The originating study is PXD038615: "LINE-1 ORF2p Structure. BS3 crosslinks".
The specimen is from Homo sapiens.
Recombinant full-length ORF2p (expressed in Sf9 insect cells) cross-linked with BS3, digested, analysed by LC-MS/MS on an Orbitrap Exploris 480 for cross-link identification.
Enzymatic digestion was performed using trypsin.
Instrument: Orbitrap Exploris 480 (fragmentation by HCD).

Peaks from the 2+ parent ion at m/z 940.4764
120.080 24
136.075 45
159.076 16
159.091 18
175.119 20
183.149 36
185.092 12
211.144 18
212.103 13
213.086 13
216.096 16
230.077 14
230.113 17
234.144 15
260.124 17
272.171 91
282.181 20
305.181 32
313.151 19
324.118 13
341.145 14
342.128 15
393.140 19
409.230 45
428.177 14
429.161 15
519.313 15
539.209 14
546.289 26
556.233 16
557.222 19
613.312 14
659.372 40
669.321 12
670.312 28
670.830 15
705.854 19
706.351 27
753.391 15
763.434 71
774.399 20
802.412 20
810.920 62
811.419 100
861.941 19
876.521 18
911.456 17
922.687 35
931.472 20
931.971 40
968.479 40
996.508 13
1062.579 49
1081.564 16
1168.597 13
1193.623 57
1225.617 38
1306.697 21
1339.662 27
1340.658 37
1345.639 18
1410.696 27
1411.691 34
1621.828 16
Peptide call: QTESQIMGELPFTIASK
Match confidence: high, 99%
Modified residues: none | Chemical formula: C82H134N20O28S | Theoretical neutral mass: 1878.9397 Da | Mass error: -0.8 ppm | Bond coverage: 9 of 16 | Observed mass: 1878.938 Da | Order taken from the database: Q1-T2, E3-Q5, G8-E9, P11-F12, T13-I14, S16-K17
Identified fragments: 120.080 immonium F, 212.103 b(2)-H2O, 213.086 b(2)-NH3, 230.113 b(2), 234.144 y(2), 305.181 y(3), 341.145 b(3)-H2O, 342.128 b(3)-NH3, 428.177 b(4)-H2O, 429.161 b(4)-NH3, 519.313 y(5), 556.233 b(5)-H2O, 557.222 b(5)-NH3, 669.321 b(6)-H2O, 763.434 y(7), 876.521 y(8), 931.472 precursor-H2O²⁺, 931.971 precursor-H2O²⁺ iso1, 1062.579 y(10), 1193.623 y(11), 1306.697 y(12)